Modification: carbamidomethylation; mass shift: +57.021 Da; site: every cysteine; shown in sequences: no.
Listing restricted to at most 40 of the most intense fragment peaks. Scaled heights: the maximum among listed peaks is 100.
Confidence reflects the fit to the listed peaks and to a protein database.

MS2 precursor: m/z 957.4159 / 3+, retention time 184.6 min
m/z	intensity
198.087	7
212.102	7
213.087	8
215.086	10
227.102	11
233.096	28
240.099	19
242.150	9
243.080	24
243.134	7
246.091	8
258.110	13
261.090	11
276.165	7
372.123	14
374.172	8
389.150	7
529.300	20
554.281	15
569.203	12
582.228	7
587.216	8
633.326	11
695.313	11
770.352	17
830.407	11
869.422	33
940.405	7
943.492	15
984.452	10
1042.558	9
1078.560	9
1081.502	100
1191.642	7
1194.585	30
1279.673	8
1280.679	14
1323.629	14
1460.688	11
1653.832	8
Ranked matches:
1. EMEQSMNMLNSNHELPDVSEFMTR picked at isotope +1 (fair)
Neutral mass: 2869.226 Da (M+1 peak)
Interpreted peaks:
198.087	7	?
212.102	7	?
213.087	8	PD internal
215.086	10	?
227.102	11	?
233.096	28	a2+
240.099	19	EQ-H2O internal
242.150	9	?
243.080	24	b2-H2O+
243.134	7	EL internal
246.091	8	MN internal
258.110	13	EQ internal
261.090	11	b2+
276.165	7	y2+
372.123	14	b3-H2O+
374.172	8	?
389.150	7	MEQ internal
529.300	20	?
554.281	15	y4+
569.203	12	?
582.228	7	?
587.216	8	b5-H2O+
633.326	11	?
695.313	11	?
770.352	17	y6+
830.407	11	?
869.422	33	y7+
940.405	7	?
943.492	15	?
984.452	10	y8+
1042.558	9	?
1078.560	9	?
1081.502	100	y9+
1191.642	7	?
1194.585	30	y10+
1279.673	8	?
1280.679	14	?
1323.629	14	y11+
1460.688	11	y12+
1653.832	8	?

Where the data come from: Taxonomy: Homo sapiens. Experimental condition: material: colon mucosa biopsy; clinical group: rheumatoid arthritis, gastrointestinal healthy; method: label-free LC-MS/MS, Q Exactive Plus, positive DDA. Digestion enzyme: trypsin. Tandem mass spectra were obtained by HCD.